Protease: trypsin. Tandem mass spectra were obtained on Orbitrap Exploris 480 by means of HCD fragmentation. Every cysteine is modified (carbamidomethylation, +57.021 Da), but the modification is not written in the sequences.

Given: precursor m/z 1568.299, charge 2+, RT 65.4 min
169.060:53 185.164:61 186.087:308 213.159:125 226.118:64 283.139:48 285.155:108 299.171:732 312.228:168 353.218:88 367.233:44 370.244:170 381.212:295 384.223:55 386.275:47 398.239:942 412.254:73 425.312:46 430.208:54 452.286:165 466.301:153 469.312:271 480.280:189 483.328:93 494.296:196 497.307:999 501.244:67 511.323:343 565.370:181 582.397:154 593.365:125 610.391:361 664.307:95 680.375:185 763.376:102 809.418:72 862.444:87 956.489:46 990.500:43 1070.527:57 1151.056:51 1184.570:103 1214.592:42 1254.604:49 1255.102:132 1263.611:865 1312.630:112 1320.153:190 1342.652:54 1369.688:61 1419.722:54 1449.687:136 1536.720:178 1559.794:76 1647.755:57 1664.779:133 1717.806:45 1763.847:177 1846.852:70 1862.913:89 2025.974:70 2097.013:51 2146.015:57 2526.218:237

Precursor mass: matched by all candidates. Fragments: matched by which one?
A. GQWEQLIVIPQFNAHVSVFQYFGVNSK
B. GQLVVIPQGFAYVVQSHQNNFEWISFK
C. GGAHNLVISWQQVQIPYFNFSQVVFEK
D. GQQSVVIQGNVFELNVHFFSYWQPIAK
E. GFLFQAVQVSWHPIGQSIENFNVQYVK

GQLVVIPQGFAYVVQSHQNNFEWISFK, choice B. The counts of b and y ions that match are 1 for A, 25 for B, 2 for C, 1 for D and 1 for E.

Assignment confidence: high
Labelled peaks:
b5 497.31
b4 398.24
y21 2+ 1263.61
b3 299.17
b6 610.39
b2 186.09
y3 381.21
a5 469.31
y21 2526.22
y4 494.30
y22 2+ 1320.15
b5-NH3 480.28
y5 680.38
y12 1536.72
y14 1763.85
a4 370.24
internal LVV 312.23
a6 582.40
y11 1449.69
y13 1664.78
y21-NH3 2+ 1255.10
b6-NH3 593.37
internal LV 213.16
y10 1312.63
y9 1184.57
internal PQGFAY 664.31
y15 1862.91
parent-NH3 2+ 1559.79
y6 809.42
y16 2025.97
internal PQGFA 501.24
internal PQ 226.12
y23 2+ 1369.69
internal LV-CO 185.16
y8 1070.53
y13-NH3 1647.76
internal PQGF 430.21
b2-NH3 169.06
y19 2+ 1151.06
y17 2097.01
y21-H2O 2+ 1254.60
internal PQG 283.14
y7 956.49
internal LVVI 425.31